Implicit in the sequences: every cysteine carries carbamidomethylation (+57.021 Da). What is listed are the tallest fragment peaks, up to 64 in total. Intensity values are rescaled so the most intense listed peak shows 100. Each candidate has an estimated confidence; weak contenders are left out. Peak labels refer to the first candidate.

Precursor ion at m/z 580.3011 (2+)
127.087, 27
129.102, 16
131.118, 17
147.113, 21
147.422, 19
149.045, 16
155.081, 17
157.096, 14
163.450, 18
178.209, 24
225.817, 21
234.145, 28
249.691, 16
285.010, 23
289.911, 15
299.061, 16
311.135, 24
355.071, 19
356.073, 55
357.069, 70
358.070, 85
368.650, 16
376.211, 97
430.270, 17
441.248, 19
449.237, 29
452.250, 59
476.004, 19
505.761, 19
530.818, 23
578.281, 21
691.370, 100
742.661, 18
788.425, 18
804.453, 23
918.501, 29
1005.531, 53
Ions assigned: y6 = 691.370, y9 = 1005.531, y8 = 918.501, y4 = 449.237, y2 = 234.145, a2 = 127.087, y7 = 804.453, y1 = 147.113, y5 = 578.281, b2 = 155.081, y1-H2O = 129.102
ID: GPSNIIETNSK
Certainty: almost certain
Monoisotopic mass: 1158.5881 Da
Mass error: -0.4 ppm
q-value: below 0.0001
Observed mass: 1158.588 Da

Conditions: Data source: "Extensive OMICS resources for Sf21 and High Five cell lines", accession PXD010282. The study covers Spodoptera frugiperda and Trichoplusia ni. The sample: strain: High Five; material: cells; extract: tryptic peptides, high pH reversed-phase prefractionated; method: MaxQuant Andromeda peak list, HCD FTMS. Protein cleavage by trypsin. The peak lists were processed by MaxQuant, which moves fragments of known charge to their 1+ m/z.